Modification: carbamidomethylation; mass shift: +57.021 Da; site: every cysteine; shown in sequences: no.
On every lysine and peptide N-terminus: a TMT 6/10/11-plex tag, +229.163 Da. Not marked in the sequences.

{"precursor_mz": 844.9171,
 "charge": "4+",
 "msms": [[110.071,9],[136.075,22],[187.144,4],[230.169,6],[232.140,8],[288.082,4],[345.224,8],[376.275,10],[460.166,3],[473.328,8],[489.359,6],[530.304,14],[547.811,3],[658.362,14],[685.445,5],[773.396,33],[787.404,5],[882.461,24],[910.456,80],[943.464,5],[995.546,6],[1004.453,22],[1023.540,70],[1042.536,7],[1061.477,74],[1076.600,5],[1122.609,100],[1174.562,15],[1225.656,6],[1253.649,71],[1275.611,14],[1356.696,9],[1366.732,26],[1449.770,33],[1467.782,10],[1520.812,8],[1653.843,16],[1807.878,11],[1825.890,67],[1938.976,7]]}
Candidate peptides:
* VASGNDHLVMLTADGDLYTLGCGEQGQLGR - secure, 99%
Molecular formula: C139[13C]4H231N40[15N]O49S2
Calculated mass: 3375.6390 Da
Explained intensity: 91%
Backbone bonds with an ion: 18 of 29
Source protein: Regulator of chromosome condensation (RCC1, P18754)
Species: Homo sapiens
Stretches of unproven order: V1-D6, A13-D14, G15-D16, C22-G23, E24-Q25, G26-Q27, G29-R30
Fragment ions: y2 at 232.140 | y3 at 345.224 | y5 at 530.304 | y7 at 787.404 | y9 at 1004.453 | y10 at 1061.477 | y11 at 1174.562 | y12 at 1275.611 | b6 at 773.396 | b7 at 910.456 | b8 at 1023.540 | b9 at 1122.609 | b10 at 1253.649 | b11 at 1366.732 | b12 at 1467.782 | b14 at 1653.843 | b16 at 1825.890 | b17 at 1938.976 | b12-18 at 1449.770 | b13-18 at 1520.812 | b16-18 at 1807.878 | a7 at 882.461 | a8 at 995.546 | a10 at 1225.656 | internal DGD at 288.082 | immonium H at 110.071 | immonium Y at 136.075 | whole tag at 230.169

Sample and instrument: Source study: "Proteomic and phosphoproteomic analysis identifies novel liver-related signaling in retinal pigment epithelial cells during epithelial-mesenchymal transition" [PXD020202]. The biological material was derived from Homo sapiens. Recorded for this sample: strain: hiPSC-derived retinal pigment epithelium (from IMR-90 fibroblast iPSCs); material: cells. Proteins were digested with trypsin. Data acquired on Q Exactive. Multiply charged fragments may be listed at their singly charged m/z, since the data were charge-deconvoluted.